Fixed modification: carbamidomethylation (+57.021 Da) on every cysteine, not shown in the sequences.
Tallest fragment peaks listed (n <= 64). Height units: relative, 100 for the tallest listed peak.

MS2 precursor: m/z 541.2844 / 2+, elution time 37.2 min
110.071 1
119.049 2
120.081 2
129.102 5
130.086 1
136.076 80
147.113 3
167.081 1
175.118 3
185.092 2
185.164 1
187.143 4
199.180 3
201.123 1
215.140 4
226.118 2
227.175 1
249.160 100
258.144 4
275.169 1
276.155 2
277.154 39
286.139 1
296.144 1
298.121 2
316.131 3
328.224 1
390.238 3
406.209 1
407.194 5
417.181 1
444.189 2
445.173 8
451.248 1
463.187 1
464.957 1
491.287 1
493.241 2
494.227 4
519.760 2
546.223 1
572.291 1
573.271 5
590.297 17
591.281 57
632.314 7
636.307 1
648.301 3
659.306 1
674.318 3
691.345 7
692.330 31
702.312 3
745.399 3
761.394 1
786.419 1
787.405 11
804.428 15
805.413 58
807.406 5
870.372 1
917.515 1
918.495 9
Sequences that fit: {"YLLTPSMQ(+0.98)K": "near certain"}
Modifications: deamidation on Q8 | Chemical formula: C49H80N10O15S | Precursor error: +1.6 ppm | Explained intensity: 83% | Cleavages seen: 8 of 8 | Protein match: Proteasome assembly chaperone 2 (PSMG2, Q969U7) | Organism: Homo sapiens | Order not shown by the fragments: none
Interpreted peaks: 249.160 is a2; 136.076 is imm(Y); 805.413 is y7; 591.281 is y5; 277.154 is b2; 692.330 is y6; 787.405 is y7-H2O; 918.495 is y8; 445.173 is internal PSMQ(+0.98); 129.102 is y1-H2O; 573.271 is y5-H2O; 407.194 is y3; 215.140 is internal LT; 494.227 is y4; 258.144 is y2-H2O; 187.143 is internal LT-CO; 674.318 is y6-H2O; 316.131 is internal PSM; 147.113 is y1; 390.238 is b3; 199.180 is internal LL-CO; 276.155 is y2; 298.121 is internal PSM-H2O; 185.092 is internal PS; 227.175 is internal LL; 286.139 is internal TPS; 491.287 is b4; 417.181 is internal TPSM; 167.081 is internal PS-H2O; 296.144 is y5^2; 328.224 is internal LLT; 130.086 is y1-NH3

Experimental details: The sample was obtained from Homo sapiens. Digestion enzyme: trypsin. Fragmentation: HCD.